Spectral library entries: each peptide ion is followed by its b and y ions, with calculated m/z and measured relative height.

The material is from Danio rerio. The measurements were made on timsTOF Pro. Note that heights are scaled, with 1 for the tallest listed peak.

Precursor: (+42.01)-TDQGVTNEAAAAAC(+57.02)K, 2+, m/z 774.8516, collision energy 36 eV
307.143 (0.105) [y2]
378.181 (0.621) [y3]
387.151 (0.474) [b3]
444.173 (0.695) [b4]
449.218 (0.453) [y4]
520.255 (0.547) [y5]
543.241 (0.811) [b5]
591.292 (0.495) [y6]
644.289 (0.389) [b6]
662.329 (0.368) [y7]
758.332 (0.432) [b7]
791.372 (0.411) [y8]
887.374 (0.295) [b8]
905.415 (0.263) [y9]
958.411 (0.495) [b9]
1006.462 (1.000) [y10]
1029.448 (0.200) [b10]
1105.531 (0.105) [y11]
1162.552 (0.253) [y12]

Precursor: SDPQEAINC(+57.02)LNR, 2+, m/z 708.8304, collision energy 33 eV
289.162 (0.882) [y2]
428.178 (0.706) [b4]
557.220 (0.529) [b5]
562.277 (0.490) [y4]
628.257 (0.921) [b6]
676.320 (0.882) [y5]
741.341 (0.255) [b7]
789.404 (0.765) [y6]
860.441 (0.177) [y7]
989.483 (1.000) [y8]

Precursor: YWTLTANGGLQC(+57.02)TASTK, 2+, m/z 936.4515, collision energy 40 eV
248.160 (0.460) [y2]
335.193 (0.480) [y3]
350.150 (0.430) [b2]
406.230 (0.480) [y4]
451.198 (1.000) [b3]
507.277 (0.510) [y5]
564.282 (0.280) [b4]
665.329 (0.520) [b5]
667.308 (0.220) [y6]
736.366 (0.230) [b6]
795.367 (0.480) [y7]
850.409 (0.200) [b7]
907.431 (0.090) [b8]
908.451 (0.110) [y8]
964.452 (0.090) [b9]
965.472 (0.260) [y9]
1022.494 (0.350) [y10]
1077.536 (0.400) [b10]
1136.536 (0.460) [y11]
1207.574 (0.460) [y12]
1308.621 (0.110) [y13]
1421.705 (0.180) [y14]
1522.753 (0.090) [y15]
1537.710 (0.090) [b14]

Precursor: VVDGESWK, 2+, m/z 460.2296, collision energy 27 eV
333.192 (0.496) [y2]
371.193 (0.155) [b4]
420.224 (0.078) [y3]
500.235 (0.450) [b5]
549.267 (0.279) [y4]
606.288 (0.287) [y5]
721.315 (1.000) [y6]
820.384 (0.395) [y7]

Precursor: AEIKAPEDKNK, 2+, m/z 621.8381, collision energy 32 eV
201.087 (0.255) [b2]
261.156 (0.382) [y2]
314.171 (0.422) [b3]
389.251 (0.559) [y3]
442.266 (0.373) [b4]
504.278 (0.598) [y4]
513.303 (0.980) [b5]
610.356 (0.098) [b6]
633.320 (0.225) [y5]
730.373 (1.000) [y6]
739.398 (0.392) [b7]
801.410 (1.000) [y7]
854.425 (0.245) [b8]
929.505 (0.353) [y8]
982.520 (0.235) [b9]
1042.589 (0.382) [y9]
1096.563 (0.098) [b10]

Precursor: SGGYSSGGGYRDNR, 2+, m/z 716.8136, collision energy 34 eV
289.162 (0.626) [y2]
365.146 (1.000) [b4]
404.189 (0.099) [y3]
452.178 (0.648) [b5]
539.210 (0.308) [b6]
560.290 (0.264) [y4]
596.231 (0.121) [b7]
653.253 (0.428) [b8]
710.274 (0.428) [b9]
873.337 (0.099) [b10]
894.418 (0.198) [y8]
981.450 (0.736) [y9]
1029.438 (0.286) [b11]
1068.482 (0.297) [y10]
1144.465 (0.879) [b12]

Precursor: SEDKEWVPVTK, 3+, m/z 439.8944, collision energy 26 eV
248.160 (0.305) [y2]
295.127 (0.283) [b5++]
347.229 (0.283) [y3]
444.282 (1.000) [y4]
460.204 (0.172) [b4]
486.227 (0.163) [b8++]
493.787 (0.335) [y8++]
543.350 (0.197) [y5]
551.301 (0.193) [y9++]
589.246 (0.339) [b5]
615.822 (0.202) [y10++]
729.429 (0.107) [y6]
775.326 (0.575) [b6]
858.472 (0.172) [y7]
874.394 (0.163) [b7]
1101.594 (0.039) [y9]

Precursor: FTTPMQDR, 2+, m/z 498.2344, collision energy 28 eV
249.123 (0.085) [b2]
290.146 (0.068) [y2]
418.204 (0.148) [y3]
549.245 (0.247) [y4]
646.298 (1.000) [y5]
747.345 (0.184) [y6]
848.393 (0.119) [y7]

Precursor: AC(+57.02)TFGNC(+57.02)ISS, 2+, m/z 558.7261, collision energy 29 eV
232.075 (0.337) [b2]
333.123 (1.000) [b3]
466.197 (0.566) [y4]
480.191 (0.735) [b4]
537.213 (0.482) [b5]
580.240 (0.470) [y5]
651.255 (0.663) [b6]
784.329 (0.374) [y7]
811.286 (0.361) [b7]
885.377 (0.169) [y8]

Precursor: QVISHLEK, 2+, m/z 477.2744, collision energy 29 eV
228.134 (0.098) [b2]
276.155 (0.164) [y2]
389.239 (0.414) [y3]
428.250 (0.047) [b4]
526.298 (0.359) [y4]
565.309 (0.074) [b5]
613.330 (1.000) [y5]
678.393 (0.164) [b6]
726.414 (0.562) [y6]
807.436 (0.152) [b7]
825.483 (0.188) [y7]

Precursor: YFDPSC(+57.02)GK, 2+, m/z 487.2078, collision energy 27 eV
364.165 (0.618) [y3]
451.197 (0.418) [y4]
523.219 (0.400) [b4]
548.250 (1.000) [y5]
663.277 (0.182) [y6]
810.345 (0.400) [y7]

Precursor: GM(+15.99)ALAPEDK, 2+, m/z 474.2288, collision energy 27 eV
205.064 (0.152) [b2]
262.140 (0.538) [y2]
276.101 (0.359) [b3]
389.185 (0.234) [b4]
391.182 (0.372) [y3]
460.222 (0.214) [b5]
488.235 (0.593) [y4]
559.272 (1.000) [y5]
672.356 (0.124) [y6]
743.393 (0.427) [y7]

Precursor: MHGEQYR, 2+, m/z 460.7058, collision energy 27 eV
269.107 (0.528) [b2]
326.128 (0.206) [b3]
338.182 (0.186) [y2]
455.171 (0.101) [b4]
466.241 (0.111) [y3]
583.229 (0.106) [b5]
595.283 (0.266) [y4]
652.305 (1.000) [y5]
746.293 (0.121) [b6]
789.364 (0.236) [y6]